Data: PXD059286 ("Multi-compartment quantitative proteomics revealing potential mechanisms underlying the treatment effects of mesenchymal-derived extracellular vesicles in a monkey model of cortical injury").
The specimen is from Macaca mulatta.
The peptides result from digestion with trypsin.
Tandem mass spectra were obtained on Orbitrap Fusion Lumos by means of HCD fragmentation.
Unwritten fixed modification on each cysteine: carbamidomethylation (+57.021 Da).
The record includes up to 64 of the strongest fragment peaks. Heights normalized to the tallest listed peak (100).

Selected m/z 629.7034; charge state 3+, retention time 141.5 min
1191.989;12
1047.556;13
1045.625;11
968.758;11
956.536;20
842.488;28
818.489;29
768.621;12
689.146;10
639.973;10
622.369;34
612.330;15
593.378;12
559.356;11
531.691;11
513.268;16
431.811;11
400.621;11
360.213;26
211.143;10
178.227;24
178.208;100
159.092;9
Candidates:
#1 ARSPPLPVLNPWALLSR: good, 90%
Mods: none; Formula: C88H143N25O21; Theoretical neutral mass: 1886.0890 Da; Bond coverage: 6 of 16; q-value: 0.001; Neutral mass: 1886.088 Da; Cleavage: one end was not made by the enzyme
Peak identities: b(6)+ (622.369); b(8)+ (818.489); y(7)+ (842.488); b(7)++ (360.213); y(8)+ (956.536); b(10)+ (1045.625); y(5)+ (559.356); immonium W (159.092)